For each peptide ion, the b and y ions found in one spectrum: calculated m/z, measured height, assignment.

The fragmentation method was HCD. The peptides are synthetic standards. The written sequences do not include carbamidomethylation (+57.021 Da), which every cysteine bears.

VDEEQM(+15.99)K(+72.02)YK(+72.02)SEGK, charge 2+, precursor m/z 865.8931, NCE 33
147.113 20 y1
204.134 55 y2
215.103 49 b2
333.177 23 y3
344.145 25 b3
420.209 100 y4
473.188 9 b4
565.774 3 y8(2+)
601.246 7 b5
620.325 70 y5
629.803 4 y9(2+)
656.292 1 b9(2+)
694.324 4 y10(2+)
748.282 6 b6
783.388 65 y6
948.398 6 b7
983.504 47 y7
1111.461 2 b8
1130.540 27 y8
1258.598 9 y9
1311.577 9 b9
1387.641 6 y10
1516.684 2 y11
1631.710 2 y12

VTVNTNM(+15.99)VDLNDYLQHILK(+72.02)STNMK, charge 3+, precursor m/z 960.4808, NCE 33
147.113 34 y1
201.123 100 b2
278.153 26 y2
300.192 6 b3
392.196 29 y3
414.235 11 b4
493.244 35 y4
515.282 4 b5
572.313 15 y9(2+)
580.276 78 y5
636.342 6 y10(2+)
692.884 6 y11(2+)
774.416 24 y12(2+)
776.361 6 b7
780.392 68 y6
831.930 13 y13(2+)
888.951 29 y14(2+)
893.476 90 y7
945.493 44 y15(2+)
993.983 7 b17(2+)
1003.007 65 y16(2+)
1006.560 55 y8
1052.541 50 y17(2+)
1126.058 16 y18(2+)
1143.619 81 y9
1183.080 16 y19(2+)
1194.099 7 b20(2+)
1233.604 7 y20(2+)
1271.678 36 y10
1290.625 11 y21(2+)
1384.762 23 y11
1547.825 16 y12
1662.852 13 y13
1776.895 7 y14

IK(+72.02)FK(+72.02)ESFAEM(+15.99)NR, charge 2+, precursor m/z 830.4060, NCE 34
175.119 80 y1
289.162 8 y2
314.207 100 b2
436.197 6 y3
461.276 25 b3
565.240 16 y4
636.277 26 y5
783.345 12 y6
870.377 48 y7
999.420 66 y8
1199.536 46 y9
1346.604 81 y10

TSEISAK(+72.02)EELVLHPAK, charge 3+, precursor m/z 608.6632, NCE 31
147.113 61 y1
189.087 48 b2
218.150 28 y2
283.176 7 y5(2+)
315.203 100 y3
318.130 26 b3
389.253 9 y7(2+)
395.203 7 b7(2+)
431.214 22 b4
452.262 17 y4
518.295 10 y9(2+)
524.246 31 b9(2+)
565.346 29 y5
580.788 8 b10(2+)
589.283 6 b6
618.353 3 y10(2+)
653.872 9 y11(2+)
664.414 16 y6
697.388 23 y12(2+)
753.930 10 y13(2+)
777.498 15 y7
789.399 6 b7
818.451 9 y14(2+)
861.967 12 y15(2+)
906.541 24 y8
918.441 7 b8
1035.583 37 y9
1047.484 3 b9
1160.568 2 b10
1235.699 5 y10
1393.769 7 y12

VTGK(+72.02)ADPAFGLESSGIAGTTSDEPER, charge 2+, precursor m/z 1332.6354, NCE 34
175.119 43 y1
201.123 19 b2
258.145 56 b3
401.214 64 y3
458.261 33 b4
530.257 94 y4
644.325 39 b6
812.415 36 b8
991.433 72 y9
1062.470 89 y10
1232.575 55 y12
1232.577 55 y24(2+)
1319.607 33 y13
1406.639 86 y14
1535.682 47 y15
1648.766 35 y16
1705.787 100 y17
1852.856 29 y18

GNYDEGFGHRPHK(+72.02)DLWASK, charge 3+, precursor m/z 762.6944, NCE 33
147.113 53 y1
172.072 100 b2
234.145 72 y2
305.182 41 y3
335.135 15 b3
491.261 25 y4
604.345 26 y5
723.884 23 y11(2+)
752.394 61 y12(2+)
825.929 37 y13(2+)
841.869 92 b14(2+)
854.439 81 y14(2+)
898.411 53 b15(2+)
918.961 77 y15(2+)
976.474 100 y16(2+)
1058.006 41 y17(2+)
1153.600 29 y9
1309.701 46 y10

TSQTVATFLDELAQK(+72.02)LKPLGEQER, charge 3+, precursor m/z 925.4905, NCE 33
175.119 15 y1
189.087 5 b2
304.162 2 y2
317.146 10 b3
418.193 9 b4
432.220 8 y3
478.762 1 y8(2+)
517.262 1 b5
561.263 2 y4
618.284 9 y5
635.362 2 y10(2+)
689.346 3 b7
699.391 1 y11(2+)
731.368 6 y6
734.910 5 y12(2+)
791.452 3 y13(2+)
828.421 100 y7
855.973 6 y14(2+)
913.486 6 y15(2+)
956.516 34 y8
970.028 6 y16(2+)
1043.563 7 y17(2+)
1069.600 30 y9
1094.086 8 y18(2+)
1129.605 14 y19(2+)
1179.139 3 y20(2+)
1229.663 3 y21(2+)
1269.716 22 y10
1293.692 1 y22(2+)
1397.775 15 y11
1468.812 23 y12
1581.896 6 y13
1710.938 3 y14
1825.965 6 y15
1939.049 1 y16